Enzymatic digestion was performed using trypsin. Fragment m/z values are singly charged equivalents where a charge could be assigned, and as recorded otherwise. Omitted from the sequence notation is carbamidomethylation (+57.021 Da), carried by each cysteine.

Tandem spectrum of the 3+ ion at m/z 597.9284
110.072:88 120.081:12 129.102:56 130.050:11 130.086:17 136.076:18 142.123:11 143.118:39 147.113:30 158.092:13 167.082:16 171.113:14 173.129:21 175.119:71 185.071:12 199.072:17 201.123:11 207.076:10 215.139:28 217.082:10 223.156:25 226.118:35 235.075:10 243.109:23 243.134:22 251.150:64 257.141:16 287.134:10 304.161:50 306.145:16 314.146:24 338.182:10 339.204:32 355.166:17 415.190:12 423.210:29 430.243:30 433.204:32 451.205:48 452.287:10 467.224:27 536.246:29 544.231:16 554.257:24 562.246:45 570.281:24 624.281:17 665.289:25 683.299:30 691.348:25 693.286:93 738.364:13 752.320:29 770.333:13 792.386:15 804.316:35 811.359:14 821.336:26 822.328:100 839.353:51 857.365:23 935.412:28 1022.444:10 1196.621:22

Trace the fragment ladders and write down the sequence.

The precursor sits at m/z 597.9284 with charge 3+, so the neutral mass is 1790.763 Da.

Stepping through the y ions from the C-terminus, beginning from water plus a proton (19.018):
y1 175.119: +156.101 = R
y2 304.161: +129.042 = E
y3 433.204: +129.043 = E
y4 562.246: +129.042 = E
y5 693.286: +131.040 = M
y6 822.328: +129.042 = E
y7 935.412: +113.084 = L/I
y8 1022.444: +87.032 = S
From the last y ion to the whole peptide (MH+): 769.33 = an unresolved gap

b series from the N-terminal end, starting value H+ (1.007):
b2 251.150: +250.143 = a mass that would fit H + L/I
b3 338.182: +87.032 = S
b4 467.224: +129.042 = E
b5 554.257: +87.033 = S
b6 683.299: +129.042 = E
b7 770.333: +87.034 = S
b8 857.365: +87.032 = S

Sequence with mass gaps: [gap 250.143]SESESSLEMEEER. Read L as L or I.

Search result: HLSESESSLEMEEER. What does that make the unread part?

250.143: HL, 250.143 by calculation
Total: 1790.763 Da calculated, 1790.763 Da from the precursor.

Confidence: 99%
Fragment ions:
Imm-H 110.07
y1-NH3 158.09
internal LS-CO 173.13
y1 175.12
internal SE-H2O 199.07
internal LS 201.12
internal LE-CO 215.14
internal SE 217.08
a2 223.16
internal LE 243.13
b2 251.15
y2-NH3 287.13
y2 304.16
b3 338.18
y3-H2O 415.19
y3 433.20
b4 467.22
b5-H2O 536.25
y4-H2O 544.23
b5 554.26
y4 562.25
b6-H2O 665.29
b6 683.30
y5 693.29
b7-H2O 752.32
b7 770.33
y6-H2O 804.32
y6 822.33
b8-H2O 839.35
b8 857.37
y7 935.41
y8 1022.44